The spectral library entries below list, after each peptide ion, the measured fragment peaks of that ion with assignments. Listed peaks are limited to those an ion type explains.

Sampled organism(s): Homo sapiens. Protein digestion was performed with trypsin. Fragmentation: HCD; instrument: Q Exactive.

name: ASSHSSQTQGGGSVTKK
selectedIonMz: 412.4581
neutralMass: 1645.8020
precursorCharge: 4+
peaks:
  129.102: 999  # y1-H2O
  733.417: 982  # y8
  422.729: 741  # y9-NH3^2
  367.213: 667  # y8^2
  376.254: 656  # y3
  230.150: 530  # int(TK)
  101.071: 482  # Imm-Q
  147.112: 386  # y1
  338.702: 360  # y7^2
  422.237: 309  # y9-H2O^2
  225.098: 305  # int(SH)
  130.086: 290  # y1-NH3
  685.287: 283  # b7
  275.207: 281  # y2
  619.376: 280  # y6
  475.323: 270  # y4
  844.451: 268  # y9-NH3
  131.081: 266  # a2
  159.076: 151  # b2
  310.192: 145  # y6^2
  562.355: 144  # y5
  312.129: 125  # int(SSH)
  110.071: 124  # Imm-H
  115.050: 112  # int(GG)
  539.220: 111  # b6-H2O
  557.229: 104  # b6
  676.402: 102  # y7
  768.328: 100  # b8-H2O
  667.276: 87  # b7-H2O
  345.175: 82  # int(GSVT)
  383.167: 81  # b4
  201.123: 69  # int(VT)
  159.113: 68  # y4^3
Match confidence: 99%

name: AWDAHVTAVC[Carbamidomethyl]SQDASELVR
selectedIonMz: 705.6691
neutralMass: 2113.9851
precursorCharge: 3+
peaks:
  789.407: 999  # y7
  674.381: 683  # y6
  951.465: 608  # b9
  852.397: 607  # b8
  1004.497: 577  # y9
  603.344: 478  # y5
  133.043: 414  # Imm-C(cam)
  917.466: 321  # y8
  680.313: 302  # b6
  834.387: 265  # b8-H2O
  175.119: 258  # y1
  1164.528: 232  # y10
  781.360: 200  # b7
  900.440: 183  # y8-NH3
  581.245: 157  # b5
  516.313: 152  # y4
  387.270: 151  # y3
  1111.496: 104  # b10
  258.123: 102  # b2
  159.091: 102  # Imm-W
  274.187: 93  # y2
  216.098: 92  # int(SQ)
  491.154: 88  # int(C[Carbamidomethyl]SQD)
  987.474: 84  # y9-NH3
  553.250: 80  # a5
  763.352: 76  # b7-H2O
  110.071: 76  # Imm-H
  101.071: 75  # Imm-Q
  450.231: 73  # y8-H2O^2
  230.128: 73  # a2
  248.070: 71  # int(C[Carbamidomethyl]S)
  1147.502: 65  # y10-NH3
  331.124: 63  # int(SQD)
  824.400: 63  # a8
  923.473: 60  # a9
  652.320: 57  # a6
Match confidence: 99%